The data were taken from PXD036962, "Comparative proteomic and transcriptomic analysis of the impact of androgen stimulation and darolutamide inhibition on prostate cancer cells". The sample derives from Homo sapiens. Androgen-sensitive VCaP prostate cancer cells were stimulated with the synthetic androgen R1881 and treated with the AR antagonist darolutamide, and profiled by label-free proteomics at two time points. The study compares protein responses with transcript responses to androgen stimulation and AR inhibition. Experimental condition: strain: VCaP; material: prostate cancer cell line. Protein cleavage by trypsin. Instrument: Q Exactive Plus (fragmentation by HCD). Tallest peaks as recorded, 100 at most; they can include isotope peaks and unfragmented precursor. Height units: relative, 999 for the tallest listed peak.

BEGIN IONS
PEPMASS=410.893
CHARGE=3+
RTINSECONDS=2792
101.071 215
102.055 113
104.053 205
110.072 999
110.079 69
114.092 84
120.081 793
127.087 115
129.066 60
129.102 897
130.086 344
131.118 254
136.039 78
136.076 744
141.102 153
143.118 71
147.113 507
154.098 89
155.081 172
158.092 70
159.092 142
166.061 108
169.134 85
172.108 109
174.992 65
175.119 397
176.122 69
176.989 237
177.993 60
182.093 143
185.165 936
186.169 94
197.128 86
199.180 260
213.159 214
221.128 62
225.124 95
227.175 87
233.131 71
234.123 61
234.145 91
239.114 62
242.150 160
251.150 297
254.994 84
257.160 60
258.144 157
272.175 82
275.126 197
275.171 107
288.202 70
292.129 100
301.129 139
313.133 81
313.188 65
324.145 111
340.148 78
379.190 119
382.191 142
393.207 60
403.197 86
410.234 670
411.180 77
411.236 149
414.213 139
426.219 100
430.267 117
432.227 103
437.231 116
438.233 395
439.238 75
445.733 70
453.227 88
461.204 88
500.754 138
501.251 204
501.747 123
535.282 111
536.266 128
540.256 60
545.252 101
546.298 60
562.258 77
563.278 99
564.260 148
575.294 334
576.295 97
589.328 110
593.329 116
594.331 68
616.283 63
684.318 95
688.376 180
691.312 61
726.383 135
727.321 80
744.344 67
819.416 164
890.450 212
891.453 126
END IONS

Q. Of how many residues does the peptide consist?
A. 10 amino acid residues.

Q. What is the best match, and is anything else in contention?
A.
1. VLQAMLHYQK, probability 0.99

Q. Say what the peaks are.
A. immonium Q = 101.07 | immonium M = 104.05 | immonium H = 110.07 | y1-H2O+ = 129.10 | y1-NH3+ = 130.09 | immonium Y = 136.08 | y1+ = 147.11 | a2+ = 185.17 | a2+ iso1 = 186.17 | b2+ = 213.16 | y2-H2O+ = 257.16 | y2-NH3+ = 258.14 | y2+ = 275.17 | internal LQA = 313.19 | internal MLH = 382.19 | internal LHY = 414.21 | y3+ = 438.23 | y3+ iso1 = 439.24 | y7++ = 445.73 | internal AMLH = 453.23 | y8-NH3++ = 501.25 | internal MLHY = 545.25 | y4+ = 575.29 | y4+ iso1 = 576.30 | y5+ = 688.38 | y6+ = 819.42 | y7+ = 890.45 | y7+ iso1 = 891.45

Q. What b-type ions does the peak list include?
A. b2.